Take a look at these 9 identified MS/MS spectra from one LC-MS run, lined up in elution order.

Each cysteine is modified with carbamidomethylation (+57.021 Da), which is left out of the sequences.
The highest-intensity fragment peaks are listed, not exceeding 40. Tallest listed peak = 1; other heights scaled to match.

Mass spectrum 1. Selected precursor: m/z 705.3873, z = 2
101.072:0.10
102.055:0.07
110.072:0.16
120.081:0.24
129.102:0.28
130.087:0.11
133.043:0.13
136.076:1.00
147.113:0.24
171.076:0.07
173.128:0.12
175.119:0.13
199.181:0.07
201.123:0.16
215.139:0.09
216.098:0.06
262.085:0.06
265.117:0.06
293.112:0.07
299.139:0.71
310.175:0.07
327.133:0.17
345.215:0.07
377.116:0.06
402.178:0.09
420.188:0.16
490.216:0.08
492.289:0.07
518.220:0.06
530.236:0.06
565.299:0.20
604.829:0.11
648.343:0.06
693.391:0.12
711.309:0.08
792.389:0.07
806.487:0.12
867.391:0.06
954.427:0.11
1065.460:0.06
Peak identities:
m/z 147.113: y1
m/z 310.175: y2
m/z 565.299: y5
m/z 693.391: y6
m/z 806.487: y7
m/z 604.829: y11 2+
m/z 648.343: y12 2+
m/z 201.123: b2
m/z 490.216: b5
m/z 129.102: y1-H2O
m/z 130.087: y1-NH3
m/z 173.128: a2
m/z 136.076: imm(Y)
Likeliest peptide: LSSSDIIKPSAYK via the M+1 peak
Confidence in the match: 99%

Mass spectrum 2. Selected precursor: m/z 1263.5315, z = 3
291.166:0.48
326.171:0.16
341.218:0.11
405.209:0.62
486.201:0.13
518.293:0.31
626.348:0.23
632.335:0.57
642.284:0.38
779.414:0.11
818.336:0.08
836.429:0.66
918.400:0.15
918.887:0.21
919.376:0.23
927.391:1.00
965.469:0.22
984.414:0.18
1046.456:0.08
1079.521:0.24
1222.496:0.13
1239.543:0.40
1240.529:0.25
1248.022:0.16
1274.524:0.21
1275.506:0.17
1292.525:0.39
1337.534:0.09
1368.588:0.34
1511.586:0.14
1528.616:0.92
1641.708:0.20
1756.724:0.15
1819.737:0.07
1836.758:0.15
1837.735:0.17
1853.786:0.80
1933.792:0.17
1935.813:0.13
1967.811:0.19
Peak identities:
m/z 291.166: y3
m/z 405.209: y4
m/z 518.293: y5
m/z 632.335: y6
m/z 779.414: y7
m/z 836.429: y8
m/z 965.469: y9
m/z 1079.521: y10
m/z 1239.543: y11
m/z 1368.588: y12
m/z 1528.616: y13
m/z 1641.708: y14
m/z 1756.724: y15
m/z 1853.786: y16
m/z 927.391: y16 2+
m/z 1967.811: y17
m/z 984.414: y17 2+
m/z 1248.022: y23 2+
m/z 341.218: b3
m/z 626.348: b6
m/z 1292.525: b12
m/z 1819.737: b18
m/z 1933.792: b19
m/z 1511.586: y13-NH3
m/z 1836.758: y16-NH3
m/z 918.400: y16-H2O 2+
m/z 918.887: y16-NH3 2+
m/z 1046.456: y19-H2O 2+
m/z 1274.524: b12-H2O
m/z 1275.506: b12-NH3
m/z 326.171: int. PDI
m/z 486.201: int. PDIC
Likeliest peptide: VQLN(deam)GISCGDSCPSNSAANPDICECNEGFNLNSGK via the M+2 peak
Confidence in the match: 90%

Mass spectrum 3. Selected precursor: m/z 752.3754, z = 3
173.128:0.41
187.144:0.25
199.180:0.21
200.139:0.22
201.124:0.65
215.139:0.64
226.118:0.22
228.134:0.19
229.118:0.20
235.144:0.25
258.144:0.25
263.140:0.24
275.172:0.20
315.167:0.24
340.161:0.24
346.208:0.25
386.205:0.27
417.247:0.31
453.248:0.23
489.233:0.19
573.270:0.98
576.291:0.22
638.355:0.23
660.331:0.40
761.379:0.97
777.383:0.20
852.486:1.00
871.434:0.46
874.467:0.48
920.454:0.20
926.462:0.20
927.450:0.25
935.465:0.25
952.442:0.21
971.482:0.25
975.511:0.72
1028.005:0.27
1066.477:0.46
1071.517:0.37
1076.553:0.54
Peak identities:
m/z 275.172: y2
m/z 346.208: y3
m/z 417.247: y4
m/z 660.331: y6
m/z 761.379: y7
m/z 874.467: y8
m/z 975.511: y9
m/z 1076.553: y10
m/z 777.383: y14 2+
m/z 871.434: y16 2+
m/z 935.465: y17 2+
m/z 1028.005: y19 2+
m/z 1071.517: y20 2+
m/z 201.124: b2
m/z 315.167: b3
m/z 386.205: b4
m/z 952.442: b9
m/z 1066.477: b10
m/z 258.144: y2-NH3
m/z 926.462: y17-H2O 2+
m/z 173.128: a2
m/z 187.144: int. TI-CO
m/z 200.139: int. NL-CO
m/z 215.139: int. TI
m/z 228.134: int. NL
Likeliest peptide: ISNAQSTIDNLTTLTNEAAQK with a sodium ion in place of a proton (+21.982 Da) (unlocalised)
Confidence in the match: 90%

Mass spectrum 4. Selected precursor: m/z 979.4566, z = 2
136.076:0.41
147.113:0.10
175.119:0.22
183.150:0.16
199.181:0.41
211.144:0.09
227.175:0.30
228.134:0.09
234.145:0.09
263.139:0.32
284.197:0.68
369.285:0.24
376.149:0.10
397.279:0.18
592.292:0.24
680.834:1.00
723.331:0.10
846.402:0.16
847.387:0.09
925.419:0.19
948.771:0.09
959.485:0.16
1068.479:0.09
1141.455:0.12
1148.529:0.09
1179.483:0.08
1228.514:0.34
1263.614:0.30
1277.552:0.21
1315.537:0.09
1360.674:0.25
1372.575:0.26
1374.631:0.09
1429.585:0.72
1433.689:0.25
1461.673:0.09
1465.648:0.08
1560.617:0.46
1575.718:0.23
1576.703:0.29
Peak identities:
m/z 175.119: y1
m/z 592.292: y5
m/z 723.331: y6
m/z 925.419: y8
m/z 1228.514: y11
m/z 1315.537: y12
m/z 1372.575: y13
m/z 1429.585: y14
m/z 1560.617: y15
m/z 227.175: b2
m/z 284.197: b3
m/z 397.279: b4
m/z 199.181: a2
m/z 369.285: a4
Likeliest peptide: IIGLMGGSSTDAMMGSCLR via the M+1 peak
Confidence in the match: 99%

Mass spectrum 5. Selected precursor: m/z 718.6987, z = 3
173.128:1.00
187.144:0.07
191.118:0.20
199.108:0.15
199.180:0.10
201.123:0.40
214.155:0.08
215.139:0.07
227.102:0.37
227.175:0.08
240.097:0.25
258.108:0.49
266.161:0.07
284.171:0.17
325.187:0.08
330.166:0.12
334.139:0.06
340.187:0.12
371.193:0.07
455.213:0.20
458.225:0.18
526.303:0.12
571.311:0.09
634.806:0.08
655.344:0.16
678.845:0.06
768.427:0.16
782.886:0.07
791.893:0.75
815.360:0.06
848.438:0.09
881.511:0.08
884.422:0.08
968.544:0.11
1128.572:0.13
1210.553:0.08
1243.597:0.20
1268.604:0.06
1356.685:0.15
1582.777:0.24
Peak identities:
m/z 284.171: y2
m/z 526.303: y4
m/z 655.344: y5
m/z 768.427: y6
m/z 881.511: y7
m/z 968.544: y8
m/z 1128.572: y9
m/z 1243.597: y10
m/z 1356.685: y11
m/z 678.845: y11 2+
m/z 1582.777: y13
m/z 791.893: y13 2+
m/z 848.438: y14 2+
m/z 201.123: b2
m/z 330.166: b3
m/z 458.225: b4
m/z 571.311: b5
m/z 266.161: y2-H2O
m/z 782.886: y13-H2O 2+
m/z 173.128: a2
m/z 199.108: int. PE-CO
m/z 199.180: int. LI-CO
m/z 227.102: int. PE
m/z 227.175: int. LI
m/z 240.097: int. EQ-H2O
m/z 258.108: int. EQ
m/z 340.187: int. IPE
m/z 371.193: int. EQI
m/z 455.213: int. PEID
Likeliest peptide: TVEQIPEIDCSLIELEHK via the M+1 peak
Confidence in the match: 99%

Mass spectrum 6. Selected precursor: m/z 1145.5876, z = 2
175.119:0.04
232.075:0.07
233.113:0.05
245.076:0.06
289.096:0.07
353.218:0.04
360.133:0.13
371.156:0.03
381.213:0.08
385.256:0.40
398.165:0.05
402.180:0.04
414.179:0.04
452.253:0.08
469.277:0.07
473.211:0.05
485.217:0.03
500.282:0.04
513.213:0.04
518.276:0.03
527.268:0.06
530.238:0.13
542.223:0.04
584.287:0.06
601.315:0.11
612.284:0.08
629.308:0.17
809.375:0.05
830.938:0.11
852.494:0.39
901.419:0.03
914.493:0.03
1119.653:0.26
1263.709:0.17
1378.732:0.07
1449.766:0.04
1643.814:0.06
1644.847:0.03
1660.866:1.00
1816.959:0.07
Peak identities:
m/z 175.119: y1
m/z 385.256: y3
m/z 500.282: y4
m/z 852.494: y8
m/z 1119.653: y11
m/z 1263.709: y13
m/z 1378.732: y14
m/z 1449.766: y15
m/z 1660.866: y17
m/z 830.938: y17 2+
m/z 1816.959: y19
m/z 232.075: b2
m/z 360.133: b3
m/z 530.238: b5
m/z 629.308: b6
m/z 513.213: b5-NH3
m/z 612.284: b6-NH3
m/z 601.315: a6
m/z 289.096: int. CQ
m/z 353.218: int. IPAA
m/z 398.165: int. PNAD
m/z 402.180: int. CQL
m/z 542.223: int. PNADGS
Likeliest peptide: ACQLGVPNADGSPGIPAALDPIR via the M+1 peak
Confidence in the match: 99%

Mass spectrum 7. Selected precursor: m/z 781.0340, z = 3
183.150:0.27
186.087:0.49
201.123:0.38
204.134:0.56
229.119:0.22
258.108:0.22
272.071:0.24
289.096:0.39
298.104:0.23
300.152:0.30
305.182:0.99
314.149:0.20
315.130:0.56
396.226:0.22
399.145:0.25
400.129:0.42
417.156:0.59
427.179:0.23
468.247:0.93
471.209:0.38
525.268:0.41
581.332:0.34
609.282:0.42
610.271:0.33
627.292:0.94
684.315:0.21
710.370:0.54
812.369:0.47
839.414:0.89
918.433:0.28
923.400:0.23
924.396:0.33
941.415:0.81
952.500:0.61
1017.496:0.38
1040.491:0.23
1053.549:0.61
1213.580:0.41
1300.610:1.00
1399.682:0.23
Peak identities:
m/z 204.134: y2
m/z 305.182: y3
m/z 468.247: y4
m/z 581.332: y5
m/z 710.370: y6
m/z 839.414: y7
m/z 952.500: y8
m/z 1053.549: y9
m/z 1213.580: y10
m/z 1300.610: y11
m/z 1399.682: y12
m/z 289.096: b2
m/z 417.156: b3
m/z 627.292: b5
m/z 684.315: b6
m/z 812.369: b7
m/z 941.415: b8
m/z 1040.491: b9
m/z 1017.496: y18-H2O 2+
m/z 272.071: b2-NH3
m/z 399.145: b3-H2O
m/z 400.129: b3-NH3
m/z 609.282: b5-H2O
m/z 610.271: b5-NH3
m/z 923.400: b8-H2O
m/z 924.396: b8-NH3
m/z 186.087: int. GQ
m/z 201.123: int. EV-CO
m/z 229.119: int. EV
m/z 258.108: int. QE
m/z 315.130: int. GQE
m/z 396.226: int. QPIG
m/z 525.268: int. PIGQE
Likeliest peptide: QCQPIGQEVSCTLEELYTGK via the M+1 peak
Confidence in the match: 99%

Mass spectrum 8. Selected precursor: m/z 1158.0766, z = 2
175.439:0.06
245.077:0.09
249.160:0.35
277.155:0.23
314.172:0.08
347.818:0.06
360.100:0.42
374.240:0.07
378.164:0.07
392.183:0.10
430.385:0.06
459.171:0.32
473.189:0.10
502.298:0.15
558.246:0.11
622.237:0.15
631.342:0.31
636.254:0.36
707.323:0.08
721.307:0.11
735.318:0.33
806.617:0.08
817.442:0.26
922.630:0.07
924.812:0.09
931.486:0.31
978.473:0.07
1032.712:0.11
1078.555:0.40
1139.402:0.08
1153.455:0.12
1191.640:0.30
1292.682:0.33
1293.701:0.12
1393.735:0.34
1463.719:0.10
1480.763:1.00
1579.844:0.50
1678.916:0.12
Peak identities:
m/z 374.240: y3
m/z 502.298: y4
m/z 631.342: y5
m/z 817.442: y7
m/z 931.486: y8
m/z 1078.555: y9
m/z 1191.640: y10
m/z 1292.682: y11
m/z 1393.735: y12
m/z 1480.763: y13
m/z 1579.844: y14
m/z 1678.916: y15
m/z 277.155: b2
m/z 392.183: b3
m/z 636.254: b5
m/z 735.318: b6
m/z 249.160: a2
m/z 707.323: a6
m/z 245.077: int. DE
m/z 314.172: int. DVV
m/z 459.171: int. DEDV
m/z 473.189: int. IDED
Likeliest peptide: YIDEDVVSTTLFNSVEQNLK via the M+1 peak
Confidence in the match: 99%

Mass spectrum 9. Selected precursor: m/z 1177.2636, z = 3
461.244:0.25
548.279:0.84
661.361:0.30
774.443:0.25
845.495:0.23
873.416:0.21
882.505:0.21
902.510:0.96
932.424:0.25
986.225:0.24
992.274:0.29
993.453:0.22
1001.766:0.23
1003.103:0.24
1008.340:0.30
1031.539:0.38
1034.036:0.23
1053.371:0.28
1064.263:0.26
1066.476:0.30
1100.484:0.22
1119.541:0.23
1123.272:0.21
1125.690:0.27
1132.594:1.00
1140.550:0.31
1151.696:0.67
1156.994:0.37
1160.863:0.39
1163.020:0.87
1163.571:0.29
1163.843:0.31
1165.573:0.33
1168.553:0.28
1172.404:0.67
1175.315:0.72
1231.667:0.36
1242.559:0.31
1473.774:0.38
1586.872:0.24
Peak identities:
m/z 461.244: y4
m/z 548.279: y5
m/z 661.361: y6
m/z 774.443: y7
m/z 845.495: y8
m/z 902.510: y9
m/z 1031.539: y10
m/z 1132.594: y11
m/z 1231.667: y12
m/z 1473.774: y14
m/z 1586.872: y15
m/z 1242.559: b12
m/z 1140.550: b22-H2O 2+
Likeliest peptide: GMPTAHFVANTDPASFAQVIELVTEGAILSQGTR via the M+1 peak
Confidence in the match: 90%

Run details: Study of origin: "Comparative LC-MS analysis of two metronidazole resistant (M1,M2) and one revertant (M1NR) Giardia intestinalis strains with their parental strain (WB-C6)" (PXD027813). Source organism: Giardia lamblia ATCC 50803. Conditions of this sample: material: trophozoite cells; medium: TYI-S-33; strain: WB-C6; genotype: parental, metronidazole sensitive. The proteins had been digested by trypsin. Spectra were acquired by HCD fragmentation; the instrument was Q Exactive Plus.